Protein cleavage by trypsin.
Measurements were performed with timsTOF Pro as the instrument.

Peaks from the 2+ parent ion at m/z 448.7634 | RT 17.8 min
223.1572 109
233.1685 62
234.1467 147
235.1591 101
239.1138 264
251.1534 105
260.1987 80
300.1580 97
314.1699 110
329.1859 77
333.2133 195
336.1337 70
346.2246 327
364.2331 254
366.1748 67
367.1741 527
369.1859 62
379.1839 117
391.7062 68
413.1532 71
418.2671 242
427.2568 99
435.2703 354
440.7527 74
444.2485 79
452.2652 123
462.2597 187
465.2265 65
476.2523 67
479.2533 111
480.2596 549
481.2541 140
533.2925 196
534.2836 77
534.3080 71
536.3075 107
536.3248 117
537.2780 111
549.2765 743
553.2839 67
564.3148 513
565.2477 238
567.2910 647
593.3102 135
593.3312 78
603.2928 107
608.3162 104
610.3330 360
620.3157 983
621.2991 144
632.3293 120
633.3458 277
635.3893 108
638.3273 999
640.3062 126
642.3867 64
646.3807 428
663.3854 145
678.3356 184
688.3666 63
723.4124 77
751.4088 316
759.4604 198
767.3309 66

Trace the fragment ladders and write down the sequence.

Charge 2+ and m/z 448.7634 put the neutral mass of the precursor at 895.512 Da.

For the y series, read from the C-terminus and start from water plus a proton (19.018):
y2 234.1467: +215.1289 = tentatively K + S, order unknown
y3 333.2133: +99.0666 = V
y4 462.2597: +129.0464 = E
y5 533.2925: +71.0328 = A
y6 646.3807: +113.0882 = L/I
y7 759.4604: +113.0797 = L/I
Mass difference, last y ion to MH+: 137.06 = H

b-ion series, N-terminus onward, starting at 1.007 (a proton):
b2 251.1534: +250.1461 = tentatively H + L/I, order unknown
b3 364.2331: +113.0797 = L/I
b4 435.2703: +71.0372 = A
b5 564.3148: +129.0445 = E
b6 663.3854: +99.0706 = V
Last b ion to MH+ minus water: 215.12 = tentatively K + S, order unknown

From these steps alone: HLLAEV(215.1289 Da). I and L are not distinguished.

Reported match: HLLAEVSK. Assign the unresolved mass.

215.1289: SK, 215.127 by calculation
Calculated mass 895.513 Da; observed 895.512 Da.

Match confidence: very strong, 99%
What each peak is: a_2 = 223.1572 | y_2 = 234.1467 | b_2 = 251.1534 | int AEV = 300.1580 | int LAE = 314.1699 | y_3 = 333.2133 | b_3-H2O = 346.2246 | b_3 = 364.2331 | int LLAE = 427.2568 | b_4 = 435.2703 | y_4-H2O = 444.2485 | y_4 = 462.2597 | y_5 = 533.2925 | b_5 = 564.3148 | a_6 = 635.3893 | y_6 = 646.3807 | b_6 = 663.3854 | y_7 = 759.4604